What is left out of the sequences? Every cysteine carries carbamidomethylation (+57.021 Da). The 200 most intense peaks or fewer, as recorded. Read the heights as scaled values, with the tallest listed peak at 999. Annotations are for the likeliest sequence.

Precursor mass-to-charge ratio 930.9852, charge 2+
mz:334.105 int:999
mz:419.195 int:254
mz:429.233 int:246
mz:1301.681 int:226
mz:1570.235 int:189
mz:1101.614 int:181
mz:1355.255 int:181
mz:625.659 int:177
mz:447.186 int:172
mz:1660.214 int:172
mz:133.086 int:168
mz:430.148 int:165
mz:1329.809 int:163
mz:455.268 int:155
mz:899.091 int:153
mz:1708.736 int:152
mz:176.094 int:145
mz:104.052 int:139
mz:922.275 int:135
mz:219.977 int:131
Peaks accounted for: 1101.614: y10, 1301.681: y12 +AE, 334.105: b3 +MSD, 447.186: b4 +I, 419.195: a4, 429.233: internal-SDIL, 104.052: immonium M
Putative peptide: MSDILAEGITIVEDINK
Match probability: 0.90
Precursor error: +0.4 ppm
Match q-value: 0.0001
Source protein: Syntaxin-binding protein 2 (STXBP2, Q15833)
Taxon: Homo sapiens
Observed mass: 1859.956 Da

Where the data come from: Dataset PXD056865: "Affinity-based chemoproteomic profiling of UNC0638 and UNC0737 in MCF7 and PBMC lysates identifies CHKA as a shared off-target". Origin (species): Homo sapiens. Sample conditions: strain: peripheral blood mononuclear cells; material: whole cell lysate; extract: affinity pull-down on immobilised UNC0965 (biotinylated UNC0638). Proteolytic enzyme: trypsin. The instrument was Q Exactive. Fragment peaks have been charge-reduced to 1+ wherever their charge could be determined.